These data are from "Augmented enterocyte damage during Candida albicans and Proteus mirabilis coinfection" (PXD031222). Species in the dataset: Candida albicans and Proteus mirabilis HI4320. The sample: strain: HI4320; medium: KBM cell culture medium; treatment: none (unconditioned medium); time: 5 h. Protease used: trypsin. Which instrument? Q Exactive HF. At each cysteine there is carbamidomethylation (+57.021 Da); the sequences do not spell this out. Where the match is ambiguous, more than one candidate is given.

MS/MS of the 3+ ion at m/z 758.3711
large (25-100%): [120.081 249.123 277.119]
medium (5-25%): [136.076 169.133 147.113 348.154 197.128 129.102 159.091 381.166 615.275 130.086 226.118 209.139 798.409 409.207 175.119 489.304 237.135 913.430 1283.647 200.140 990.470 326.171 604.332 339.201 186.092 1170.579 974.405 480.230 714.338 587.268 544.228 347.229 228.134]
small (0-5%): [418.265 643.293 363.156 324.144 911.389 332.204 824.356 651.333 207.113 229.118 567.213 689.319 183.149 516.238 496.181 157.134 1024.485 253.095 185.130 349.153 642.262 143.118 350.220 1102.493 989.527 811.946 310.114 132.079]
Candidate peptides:
#1 FEAYGWHVISGIDGHDAASIK (very strong)
Chemical formula: C104H149N27O31
Calculated mass: 2272.0913 Da
Mass error: +0.1 ppm
Explained intensity: 64%
Bonds covered: 11 of 20
From protein: Transketolase (tktA, B4EUH6)
Protein positions: 205-225
Taxon: Proteus mirabilis
Neutral mass: 2272.091 Da
Order not fixed by the main ion series: F1-E2, Y4-V8, S10-I12, G14-H15, S19-I20
Annotated peaks:
  147.113 y_1
  347.229 y_3
  418.265 y_4
  489.304 y_5
  604.332 y_6
  798.409 y_8
  913.430 y_9
  1170.579 y_12
  1283.647 y_13
  277.119 b_2
  348.154 b_3
  129.102 y_1-H2O
  130.086 y_1-NH3
  990.470 y_19-NH3^2+
  249.123 a_2
  209.139 int(HV-CO)
  229.118 int(ID)
  237.135 int(HV)
  253.095 int(HD)
  310.114 int(DGH)
  324.144 int(WH)
  350.220 int(HVI)
  381.166 int(GWH)
  544.228 int(YGWH)
  120.081 Imm-F
  136.076 Imm-Y
  159.091 Imm-W